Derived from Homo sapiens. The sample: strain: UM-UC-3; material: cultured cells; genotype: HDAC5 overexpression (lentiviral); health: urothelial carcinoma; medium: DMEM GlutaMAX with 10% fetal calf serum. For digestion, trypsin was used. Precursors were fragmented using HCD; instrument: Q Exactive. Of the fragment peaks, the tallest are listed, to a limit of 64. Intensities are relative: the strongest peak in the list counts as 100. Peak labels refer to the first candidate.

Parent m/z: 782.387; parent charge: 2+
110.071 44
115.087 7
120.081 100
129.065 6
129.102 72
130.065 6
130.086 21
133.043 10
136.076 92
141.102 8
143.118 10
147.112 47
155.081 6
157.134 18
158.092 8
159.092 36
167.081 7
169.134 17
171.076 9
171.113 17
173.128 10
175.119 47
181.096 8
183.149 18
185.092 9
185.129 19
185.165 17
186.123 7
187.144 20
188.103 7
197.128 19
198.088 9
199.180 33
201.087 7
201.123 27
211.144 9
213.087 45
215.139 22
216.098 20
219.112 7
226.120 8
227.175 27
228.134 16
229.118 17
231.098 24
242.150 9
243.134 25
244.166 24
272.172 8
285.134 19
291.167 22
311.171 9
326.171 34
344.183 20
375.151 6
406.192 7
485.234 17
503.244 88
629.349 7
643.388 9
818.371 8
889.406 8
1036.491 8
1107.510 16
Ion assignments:
147.11  y1 +K
291.17  y3 +GS
406.19  y4 +N[+0.9840]
503.24  y5 +P
818.37  y7 +WE
889.41  y8 +A
1036.49  y9 +F
1107.51  y10 +A
231.10  b2 +ET
344.18  b3 +I
129.10  y1-H2O
130.09  y1-NH3
485.23  y5-H2O
213.09  b2-H2O
326.17  b3-H2O
120.08  immonium F
159.09  immonium W
ID: ETIIAFAWEPN[+0.9840]GSK, 99%
Molecular formula: C72H106N16O23
Share of listed intensity explained: 43%
Cleavages seen: 10 of 13
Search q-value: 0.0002
Protein's organism: Homo sapiens
Order not shown by the fragments: E1-T2, W8-E9, G12-S13